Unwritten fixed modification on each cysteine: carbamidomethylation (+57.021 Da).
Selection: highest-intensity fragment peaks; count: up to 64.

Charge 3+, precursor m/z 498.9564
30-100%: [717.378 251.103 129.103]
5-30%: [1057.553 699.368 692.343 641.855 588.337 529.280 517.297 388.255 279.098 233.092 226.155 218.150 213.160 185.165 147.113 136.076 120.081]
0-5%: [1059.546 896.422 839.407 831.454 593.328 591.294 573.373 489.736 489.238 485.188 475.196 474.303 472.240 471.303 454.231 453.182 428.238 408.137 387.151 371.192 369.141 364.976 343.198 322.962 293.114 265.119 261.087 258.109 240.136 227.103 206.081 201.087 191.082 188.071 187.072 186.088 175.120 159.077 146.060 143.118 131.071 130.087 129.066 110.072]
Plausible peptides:
#1 IVPKPEEEVAQKK [confident]
Theoretical neutral mass: 1493.8453 Da | Explained intensity: 31% | Cleavages seen: 7 of 12 | Precursor neutral mass: 1493.847 Da | Residues whose order the peaks leave open: I1-V2, P5-E6, A10-K12
Interpreted peaks: y1-H2O 129.103, a2 185.165, y9 1057.553, y9++ 529.280, y11++ 641.855, y1 147.113, b2 213.160, y1-NH3 130.087, y4 474.303, y10++ 593.328, y8-NH3++ 472.240, y6-NH3++ 343.198, y11+++ 428.238, y5 573.373, y7 831.454, internal-PEEE 485.188

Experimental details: This sample is of Mus musculus origin. Sample details: strain: B16F10; material: cells; genotype: stable expression of TurboID-MFN2; extract: streptavidin pull-down of biotinylated proteins. The digesting enzyme was trypsin. The mass spectrometer used was Q Exactive, with HCD as the fragmentation method.